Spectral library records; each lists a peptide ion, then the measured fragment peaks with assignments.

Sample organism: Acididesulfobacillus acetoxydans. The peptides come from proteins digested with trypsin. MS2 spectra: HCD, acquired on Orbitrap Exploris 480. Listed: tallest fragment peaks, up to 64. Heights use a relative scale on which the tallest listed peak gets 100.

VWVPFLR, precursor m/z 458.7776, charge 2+
532.327	100 [y4]
631.396	60 [y5]
286.157	51 [b2]
127.087	31
258.162	31 [a2]
817.472	16 [y6]
187.087	11
175.120	10 [y1]
266.668	8 [y4(2+)]
515.300	8 [y4-17]
132.082	4
159.093	3 [immonium W]
435.274	3 [y3]
130.066	3
517.317	3
241.136	2
245.132	2 [internal-PF]
127.911	2
791.320	2
133.087	2
639.956	2
197.131	2 [internal-VP]
169.058	2
Chance of being right: 0.99